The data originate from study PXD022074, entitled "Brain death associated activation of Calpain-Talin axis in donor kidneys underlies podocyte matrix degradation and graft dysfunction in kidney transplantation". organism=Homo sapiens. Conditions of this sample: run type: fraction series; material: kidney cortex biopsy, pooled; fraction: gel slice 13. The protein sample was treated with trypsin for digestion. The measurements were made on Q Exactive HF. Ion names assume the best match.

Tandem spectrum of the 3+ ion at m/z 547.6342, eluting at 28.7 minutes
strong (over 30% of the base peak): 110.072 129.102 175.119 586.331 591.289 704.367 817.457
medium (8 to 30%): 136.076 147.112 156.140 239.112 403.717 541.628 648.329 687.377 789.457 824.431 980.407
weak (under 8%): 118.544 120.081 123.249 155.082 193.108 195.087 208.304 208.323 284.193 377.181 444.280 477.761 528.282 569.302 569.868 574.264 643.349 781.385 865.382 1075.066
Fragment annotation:
y1 +R 175.119
y5 586.331
y6 +T 687.377
y7 +H 824.431
b5 591.289
b6 +I 704.367
b7 +I 817.457
b8++ +H 477.761
b9++ +T 528.282
y5-NH3 569.302
y7-H2O++ 403.717
b2-NH3++ 120.081
b5-NH3 574.264
a7 789.457
precursor-H2O+++ 541.628
HT internal 239.112
H immonium 110.072
Y immonium 136.076
Peptide: RVYGDIIHTPAKDR
Confidence in the match: 0.90
Other candidates: none in contention
Mods: none | Calculated monoisotopic mass: 1639.8794 Da | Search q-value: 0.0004 | Taxon: Homo sapiens | Measured neutral mass: 1639.881 Da